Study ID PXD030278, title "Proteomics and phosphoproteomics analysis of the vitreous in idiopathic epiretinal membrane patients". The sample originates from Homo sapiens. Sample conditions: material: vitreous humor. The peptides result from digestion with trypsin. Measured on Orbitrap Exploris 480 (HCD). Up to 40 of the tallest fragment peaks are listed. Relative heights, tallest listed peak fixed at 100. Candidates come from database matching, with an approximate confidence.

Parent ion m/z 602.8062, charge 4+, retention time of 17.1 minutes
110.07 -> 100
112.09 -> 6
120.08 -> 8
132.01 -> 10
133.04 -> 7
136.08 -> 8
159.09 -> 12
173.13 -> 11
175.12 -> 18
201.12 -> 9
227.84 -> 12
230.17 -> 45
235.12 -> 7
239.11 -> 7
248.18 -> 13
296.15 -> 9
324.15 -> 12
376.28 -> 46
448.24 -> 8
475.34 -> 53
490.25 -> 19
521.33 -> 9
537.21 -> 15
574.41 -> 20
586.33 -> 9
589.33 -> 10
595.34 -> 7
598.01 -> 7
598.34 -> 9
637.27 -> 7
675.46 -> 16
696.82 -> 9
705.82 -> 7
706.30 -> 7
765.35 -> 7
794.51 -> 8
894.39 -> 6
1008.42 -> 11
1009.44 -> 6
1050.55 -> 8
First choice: [TMT6plex]-M[Oxidation]EVC[Carbamidomethyl]ENHQHWHTVVK[TMT6plex] (high)
Formula: C99[13C]8H164N28[15N]2O29S2
Mass error: +1.1 ppm
Share of listed intensity explained: 65%
Bonds covered: 9 of 14
Protein's organism: Homo sapiens
Measured neutral mass: 2407.196 Da
Order not fixed by the main ion series: M1-C4, H7-Q8, W10-H11
Labelled peaks: {"376.28": "y1 +K[TMT6plex]", "475.34": "y2 +V", "574.41": "y3 +V", "675.46": "y4 +T", "765.35": "b4", "894.39": "b5 +E", "1008.42": "b6 +N", "637.27": "b8^2 +HQ", "705.82": "b9^2 +H", "794.51": "y5-H2O", "173.13": "internal TV-CO", "201.12": "internal TV", "296.15": "internal HW-CO", "324.15": "internal HW", "110.07": "immonium H", "133.04": "immonium C(cam)", "159.09": "immonium W", "230.17": "whole tag"}